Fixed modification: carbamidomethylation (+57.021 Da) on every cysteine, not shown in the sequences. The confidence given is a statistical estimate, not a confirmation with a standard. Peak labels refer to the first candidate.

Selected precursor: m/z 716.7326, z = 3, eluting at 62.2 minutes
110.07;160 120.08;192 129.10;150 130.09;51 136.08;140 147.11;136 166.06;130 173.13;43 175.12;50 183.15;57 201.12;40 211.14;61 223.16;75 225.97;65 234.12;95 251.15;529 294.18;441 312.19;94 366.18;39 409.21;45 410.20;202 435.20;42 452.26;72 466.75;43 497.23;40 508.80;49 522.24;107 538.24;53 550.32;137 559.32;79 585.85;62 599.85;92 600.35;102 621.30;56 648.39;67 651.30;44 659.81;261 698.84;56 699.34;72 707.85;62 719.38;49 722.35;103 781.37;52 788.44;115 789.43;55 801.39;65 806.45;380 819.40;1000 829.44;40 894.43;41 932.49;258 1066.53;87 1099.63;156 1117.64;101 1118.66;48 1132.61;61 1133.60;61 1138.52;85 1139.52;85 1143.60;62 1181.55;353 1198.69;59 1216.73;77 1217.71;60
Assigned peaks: 110.07 Imm-H, 129.10 y1-H2O, 130.09 y1-NH3, 147.11 y1, 173.13 internal LS-CO, 183.15 internal PL-CO, 201.12 internal LS, 211.14 internal PL, 223.16 a2, 251.15 b2, 294.18 internal PLT-H2O, 312.19 internal PLT, 410.20 y7++, 435.20 y3, 452.26 b9++, 466.75 y8++, 508.80 b10++, 522.24 y4, 550.32 b11-H2O++, 559.32 b11++, 599.85 b12-H2O++, 600.35 b12-NH3++, 621.30 y5, 648.39 b6, 722.35 y6, 788.44 b8-H2O, 789.43 b8-NH3, 801.39 y7-H2O, 806.45 b8, 819.40 y7, 932.49 y8, 1099.63 b11-H2O, 1117.64 b11, 1132.61 y10, 1198.69 b12-H2O
Candidate peptides:
  LHGLNLSAPLTVLPTVSCQK (99%)
PTMs: only the fixed ones
Formula: C95H162N26O28S
Calculated mass: 2147.1773 Da
Explained intensity: 68%
Backbone bonds with an ion: 13 of 19
Order not fixed by the main ion series: L1-H2, G3-L6, S7-A8, C18-Q19

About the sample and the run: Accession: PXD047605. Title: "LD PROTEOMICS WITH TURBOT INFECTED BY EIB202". The sample under study is from Scophthalmus maximus. Sample conditions: material: liver lipid droplets; time: 48 hours post-injection; treatment: PBS injection (control). Protease used: trypsin. Run on Q Exactive HF, fragmented with HCD.